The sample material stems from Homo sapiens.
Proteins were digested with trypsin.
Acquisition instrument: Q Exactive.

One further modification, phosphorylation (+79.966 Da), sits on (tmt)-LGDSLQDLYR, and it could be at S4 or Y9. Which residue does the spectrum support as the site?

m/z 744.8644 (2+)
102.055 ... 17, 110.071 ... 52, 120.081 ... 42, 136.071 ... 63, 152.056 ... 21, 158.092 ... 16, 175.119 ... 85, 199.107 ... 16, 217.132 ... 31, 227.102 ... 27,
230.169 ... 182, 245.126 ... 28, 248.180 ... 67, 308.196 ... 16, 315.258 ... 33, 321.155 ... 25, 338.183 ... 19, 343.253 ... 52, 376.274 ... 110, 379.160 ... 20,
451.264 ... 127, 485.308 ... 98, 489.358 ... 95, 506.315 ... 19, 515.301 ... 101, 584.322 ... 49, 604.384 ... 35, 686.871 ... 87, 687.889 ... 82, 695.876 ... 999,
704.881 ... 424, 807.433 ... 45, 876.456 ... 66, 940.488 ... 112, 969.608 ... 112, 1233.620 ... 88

Site: S4. Peptide: (tmt)-LGDS(ph)LQDLYR. The evidence from y2 at 338.183, y3 at 451.264 and y6 at 807.433 fits S4 and not Y9.

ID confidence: very high, 99%
Ions assigned:
precursor-H3PO4++: 695.876
tag ion: 230.169
y3: 451.264
b7-H3PO4: 940.488
b3: 515.301
y1: 175.119
y7-H3PO4: 876.456
b1: 343.253
b4-H3PO4: 584.322
y6: 807.433
a1: 315.258
y2-NH3: 321.155
y2: 338.183
y1-NH3: 158.092